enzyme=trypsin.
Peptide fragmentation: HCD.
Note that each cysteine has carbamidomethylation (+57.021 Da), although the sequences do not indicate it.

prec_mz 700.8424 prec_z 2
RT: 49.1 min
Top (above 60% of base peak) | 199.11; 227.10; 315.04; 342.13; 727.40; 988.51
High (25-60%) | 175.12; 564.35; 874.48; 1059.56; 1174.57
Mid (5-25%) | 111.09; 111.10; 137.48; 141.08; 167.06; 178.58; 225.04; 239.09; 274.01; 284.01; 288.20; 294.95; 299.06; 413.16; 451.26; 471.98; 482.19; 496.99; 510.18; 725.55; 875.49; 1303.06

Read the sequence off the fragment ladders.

The precursor has m/z 700.8424 and charge 2+, which gives a neutral mass of 1399.670 Da.

Take water plus a proton (19.018) as the start and read the y series from the C-terminus:
y1 175.12: +156.10 = R
y2 288.20: +113.08 = L/I
y3 451.26: +163.06 = Y
y4 564.35: +113.09 = L/I
y5 727.40: +163.05 = Y
y6 874.48: +147.08 = F
y7 988.51: +114.03 = N
y8 1059.56: +71.05 = A
y9 1174.57: +115.01 = D
Interval from the last y ion to the full peptide (MH+): 226.11 = possibly E + P (order not shown)

In the b series, reading runs from the N-terminus and begins at a proton (1.007):
b2 227.10: +226.09 = possibly E + P (order not shown)
b3 342.13: +115.03 = D
b4 413.16: +71.03 = A

From these steps alone: <gap 226.09>DANFYLYLR. L is written for L/I.

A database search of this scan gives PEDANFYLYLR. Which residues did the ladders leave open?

Gap 226.09 -> PE (226.095)
Total: 1399.677 Da calculated, 1399.670 Da from the precursor.

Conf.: 99%
Annotation:
| m/z | ion |
|---|---|
| 175.12 | y1 |
| 199.11 | a2 |
| 227.10 | b2 |
| 288.20 | y2 |
| 342.13 | b3 |
| 413.16 | b4 |
| 451.26 | y3 |
| 510.18 | b5-NH3 |
| 564.35 | y4 |
| 727.40 | y5 |
| 874.48 | y6 |
| 988.51 | y7 |
| 1059.56 | y8 |
| 1174.57 | y9 |